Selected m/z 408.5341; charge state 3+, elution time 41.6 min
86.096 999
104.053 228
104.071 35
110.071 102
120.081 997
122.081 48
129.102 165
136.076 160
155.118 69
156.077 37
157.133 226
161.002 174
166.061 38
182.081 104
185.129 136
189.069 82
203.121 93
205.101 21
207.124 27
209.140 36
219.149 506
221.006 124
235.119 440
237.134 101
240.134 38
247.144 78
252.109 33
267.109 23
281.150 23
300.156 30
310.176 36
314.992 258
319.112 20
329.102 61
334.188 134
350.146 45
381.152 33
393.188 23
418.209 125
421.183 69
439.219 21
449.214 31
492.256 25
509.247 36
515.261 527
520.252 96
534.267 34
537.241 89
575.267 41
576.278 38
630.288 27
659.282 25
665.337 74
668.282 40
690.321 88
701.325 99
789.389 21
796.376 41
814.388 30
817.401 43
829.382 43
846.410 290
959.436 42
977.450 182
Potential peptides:
#1 FVMGVNHEKY 0.99
PTMs: none | Calculated monoisotopic mass: 1222.5805 Da | Error: -0.0 ppm | Intensity explained: 38% | Cleavages seen: 8 of 9 | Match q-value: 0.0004 | Source protein: Glyceraldehyde-3-phosphate dehydrogenase (GAPDH, P04406) | Residues: 131-140 | Protein's organism: Homo sapiens | Observed mass: 1222.580 Da | Order taken from the database: F1-V2
Peak labels:
ion	m/z
immonium M	104.053
immonium H	110.071
immonium F	120.081
immonium Y	136.076
y1	182.081
a2	219.149
b2	247.144
y2	310.176
int. NHE	381.152
b7(2+)	393.188
y3	439.219
int. NHEK	509.247
y4	576.278
y5	690.321
y6	789.389
y7-17	829.382
y7	846.410
y8-18	959.436
y8	977.450

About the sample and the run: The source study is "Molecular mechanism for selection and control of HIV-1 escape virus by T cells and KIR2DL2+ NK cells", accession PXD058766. Species listed for the study: Homo sapiens and Human immunodeficiency virus 1. Sample details: strain: CD4.221-C*12:02; material: B lymphoblastoid cells; treatment: HIV-1 NL4-3 PolV472A infection; genotype: virus Pol V472A mutant; time: 3 days post infection; extract: HLA class I peptides (W6/32 immunoprecipitation); fraction: even fraction pool. Protease digestion: not performed. Run on Q Exactive HF.